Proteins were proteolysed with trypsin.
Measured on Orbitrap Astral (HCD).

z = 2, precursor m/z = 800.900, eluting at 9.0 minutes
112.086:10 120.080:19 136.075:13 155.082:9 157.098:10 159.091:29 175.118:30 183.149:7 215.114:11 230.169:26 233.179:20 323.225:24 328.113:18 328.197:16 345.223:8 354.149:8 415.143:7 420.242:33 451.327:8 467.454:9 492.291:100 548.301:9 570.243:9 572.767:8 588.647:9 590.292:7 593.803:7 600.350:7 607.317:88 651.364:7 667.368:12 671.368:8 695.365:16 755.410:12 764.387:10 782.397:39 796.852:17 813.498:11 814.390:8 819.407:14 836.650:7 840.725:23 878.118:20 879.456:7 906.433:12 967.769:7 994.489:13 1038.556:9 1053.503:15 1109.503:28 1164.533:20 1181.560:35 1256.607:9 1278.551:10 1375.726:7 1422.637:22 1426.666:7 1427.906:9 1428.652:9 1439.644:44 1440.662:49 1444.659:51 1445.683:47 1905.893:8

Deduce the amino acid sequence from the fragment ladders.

The precursor is at m/z 800.900, its charge is 2+, and its neutral mass is 1599.785 Da.

y series, read from the C-terminus, starting from water plus a proton (19.018):
y1 175.118: +156.100 = R
y3 345.223: +170.105 = perhaps A + V, or G + L/I (order unknown)
y4 492.291: +147.068 = F
y5 607.317: +115.026 = D
y7 819.407: +212.090 = perhaps D + P (order unknown)
y8 906.433: +87.026 = S
y9 1053.503: +147.070 = F
y10 1181.560: +128.057 = Q
Whole peptide (MH+) minus the last y ion: 419.23 = D with the terminal +304.21

The b ladder begins at 1.007 (a proton) and is read from the N-terminus:
b1 420.242: +419.235 = D with the terminal +304.21
b2 548.301: +128.059 = Q
b3 695.365: +147.064 = F
b4 782.397: +87.032 = S
b5 879.456: +97.059 = P
b6 994.489: +115.033 = D
b7 1109.503: +115.014 = D
b 1426.666: +317.163 = residues not identified by this step
Delta mass, final b ion to full peptide (MH+ minus water): 156.12 = R

So far the sequence reads (tmtpro)-DQFSPDDF(170.105 Da)R, with masses in place of the unread parts.

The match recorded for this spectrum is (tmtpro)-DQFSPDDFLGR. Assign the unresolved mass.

170.105: LG, 170.106 by calculation
Whole peptide: calculated 1599.785 Da, measured 1599.785.

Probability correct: 0.99
Explained peaks: 112.086: immonium R-NH3 | 120.080: immonium F | 175.118: y1 | 215.114: y2-NH3 | 328.113: internal PDD | 328.197: y3-NH3 | 345.223: y3 | 415.143: internal SPDD | 420.242: b1 | 492.291: y4 | 548.301: b2 | 590.292: y5-NH3 | 607.317: y5 | 667.368: a3 | 695.365: b3 | 764.387: b4-H2O | 782.397: b4 | 819.407: y7 | 879.456: b5 | 906.433: y8 | 994.489: b6 | 1053.503: y9 | 1109.503: b7 | 1164.533: y10-NH3 | 1181.560: y10 | 1426.666: b10